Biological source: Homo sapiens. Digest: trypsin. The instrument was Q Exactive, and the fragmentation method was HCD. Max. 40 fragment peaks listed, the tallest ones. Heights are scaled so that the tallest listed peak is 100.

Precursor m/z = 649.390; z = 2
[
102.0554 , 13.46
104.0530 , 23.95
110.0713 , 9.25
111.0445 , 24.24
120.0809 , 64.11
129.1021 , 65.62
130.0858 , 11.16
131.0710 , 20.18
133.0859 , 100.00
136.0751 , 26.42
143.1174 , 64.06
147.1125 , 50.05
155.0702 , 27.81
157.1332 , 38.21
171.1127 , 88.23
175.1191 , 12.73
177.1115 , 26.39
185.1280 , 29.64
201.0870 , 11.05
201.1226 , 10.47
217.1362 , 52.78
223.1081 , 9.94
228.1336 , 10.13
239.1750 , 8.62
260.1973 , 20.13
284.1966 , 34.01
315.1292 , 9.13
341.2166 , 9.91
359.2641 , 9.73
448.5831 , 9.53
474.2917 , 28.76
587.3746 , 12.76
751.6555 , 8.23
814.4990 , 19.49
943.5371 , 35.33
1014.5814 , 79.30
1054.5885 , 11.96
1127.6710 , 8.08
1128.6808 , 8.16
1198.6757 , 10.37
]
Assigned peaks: 147.11 (y1 +K); 260.20 (y2 +I); 359.26 (y3 +V); 474.29 (y4 +D); 587.37 (y5 +L); 814.50 (y7 +NL); 943.54 (y8 +E); 1014.58 (y9 +A); 1127.67 (y10 +I); 171.11 (b2 +VA); 284.20 (b3 +I); 129.10 (y1-H2O); 130.09 (y1-NH3); 143.12 (a2); 157.13 (AI-CO internal); 185.13 (AI internal); 201.09 (AE internal); 228.13 (NL internal); 315.13 (AEN internal); 341.22 (NLL internal); 102.06 (immonium E); 1128.68 (y10 isotope)
Top candidate: VAIAENLLDVIK (0.99)
Mods: none
Elemental formula: C59H104N14O18
Calculated monoisotopic mass: 1296.7653 Da
Explained intensity: 59%
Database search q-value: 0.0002
Protein match: Protein ELYS (AHCTF1, Q8WYP5)
Organism: Homo sapiens
Residues the ladder does not order: V1-A2, N6-L7